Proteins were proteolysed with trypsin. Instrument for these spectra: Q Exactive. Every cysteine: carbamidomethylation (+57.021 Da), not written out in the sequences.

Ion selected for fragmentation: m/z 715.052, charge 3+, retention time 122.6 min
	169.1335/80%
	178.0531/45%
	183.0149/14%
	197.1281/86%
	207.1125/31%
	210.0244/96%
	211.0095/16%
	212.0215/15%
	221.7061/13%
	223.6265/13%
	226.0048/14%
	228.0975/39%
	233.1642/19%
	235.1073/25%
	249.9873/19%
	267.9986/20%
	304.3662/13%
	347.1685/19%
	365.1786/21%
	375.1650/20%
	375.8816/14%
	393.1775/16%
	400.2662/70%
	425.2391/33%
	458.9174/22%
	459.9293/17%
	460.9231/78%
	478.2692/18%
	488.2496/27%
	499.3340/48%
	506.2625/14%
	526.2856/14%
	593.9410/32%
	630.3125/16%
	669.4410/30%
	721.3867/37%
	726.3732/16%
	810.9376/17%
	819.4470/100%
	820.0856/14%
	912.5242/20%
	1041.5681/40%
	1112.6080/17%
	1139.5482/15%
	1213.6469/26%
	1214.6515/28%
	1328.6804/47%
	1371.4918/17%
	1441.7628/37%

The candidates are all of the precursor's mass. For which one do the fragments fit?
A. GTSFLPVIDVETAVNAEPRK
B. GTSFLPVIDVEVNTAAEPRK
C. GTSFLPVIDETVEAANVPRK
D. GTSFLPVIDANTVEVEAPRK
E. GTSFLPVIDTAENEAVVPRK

Answer: E
Matched b and y ion counts: 8 for A, 8 for B, 9 for C, 8 for D and 13 for E.

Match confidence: 0.99
Matched peaks: {"819.45": "y15^2", "197.13": "internal PV", "169.13": "internal PV-CO", "400.27": "y3", "499.33": "y4", "1328.68": "y12", "1041.57": "y9", "228.10": "b3-H2O", "721.39": "y13^2", "1441.76": "y13", "425.24": "internal PVID", "207.11": "internal SF-CO", "669.44": "y6", "1214.65": "y11 M+1", "488.25": "b5-H2O", "1213.65": "y11", "235.11": "internal SF", "375.17": "b4-H2O", "912.52": "y8", "478.27": "a5", "1112.61": "y10", "810.94": "y15-NH3^2", "393.18": "b4", "526.29": "internal PVIDT", "506.26": "b5"}